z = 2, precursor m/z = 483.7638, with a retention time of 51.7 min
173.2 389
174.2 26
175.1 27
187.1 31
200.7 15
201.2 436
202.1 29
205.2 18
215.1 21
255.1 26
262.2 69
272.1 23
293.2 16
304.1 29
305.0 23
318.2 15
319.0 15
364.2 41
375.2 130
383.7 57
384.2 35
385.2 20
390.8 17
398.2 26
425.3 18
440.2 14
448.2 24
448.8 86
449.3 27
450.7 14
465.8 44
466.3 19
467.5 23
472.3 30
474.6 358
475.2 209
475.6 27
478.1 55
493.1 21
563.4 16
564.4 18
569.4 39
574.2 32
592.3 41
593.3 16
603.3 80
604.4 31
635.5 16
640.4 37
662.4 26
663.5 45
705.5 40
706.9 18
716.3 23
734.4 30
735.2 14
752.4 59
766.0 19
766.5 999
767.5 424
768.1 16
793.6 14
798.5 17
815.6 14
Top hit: TVYEVISR (prob. 0.99)
PTMs: none; Molecular formula: C43H71N11O14; Monoisotopic mass: 965.5182 Da; Bonds covered: 5 of 7; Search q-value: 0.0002; Protein match: AAA+ ATPase domain-containing protein (AB1Y20_001654, A0AB34KE80); Residues: 944-951; Organism: Prymnesium parvum; Neutral mass: 965.513 Da
Peak labels:
173.2 389 a2
174.2 26 unknown
175.1 27 y1
187.1 31 unknown
200.7 15 unknown
201.2 436 b2
202.1 29 unknown
205.2 18 unknown
215.1 21 unknown
255.1 26 unknown
262.2 69 y2
272.1 23 unknown
293.2 16 unknown
304.1 29 unknown
305.0 23 unknown
318.2 15 unknown
319.0 15 unknown
364.2 41 b3
375.2 130 y3
383.7 57 y6++
384.2 35 unknown
385.2 20 unknown
390.8 17 unknown
398.2 26 unknown
425.3 18 unknown
440.2 14 unknown
448.2 24 unknown
448.8 86 unknown
449.3 27 unknown
450.7 14 unknown
465.8 44 unknown
466.3 19 unknown
467.5 23 unknown
472.3 30 unknown
474.6 358 precursor-H2O++
475.2 209 unknown
475.6 27 unknown
478.1 55 unknown
493.1 21 unknown
563.4 16 unknown
564.4 18 unknown
569.4 39 unknown
574.2 32 b5-H2O
592.3 41 b5
593.3 16 b5 isotope
603.3 80 y5
604.4 31 y5 isotope
635.5 16 unknown
640.4 37 unknown
662.4 26 unknown
663.5 45 unknown
705.5 40 b6
706.9 18 unknown
716.3 23 unknown
734.4 30 unknown
735.2 14 unknown
752.4 59 unknown
766.0 19 unknown
766.5 999 y6
767.5 424 y6 isotope
768.1 16 unknown
793.6 14 unknown
798.5 17 unknown
815.6 14 unknown

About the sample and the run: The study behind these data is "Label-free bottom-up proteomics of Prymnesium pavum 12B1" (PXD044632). Origin (species): Prymnesium parvum. Conditions of this sample: strain: 12B1; material: lyophilized cell pellet; extract: tryptic peptides (urea/SDS lysate). The peptides come from proteins digested with trypsin. Instrument and fragmentation method: Orbitrap Fusion, CID. Fragments were measured at unit resolution, so match them within 0.5 m/z.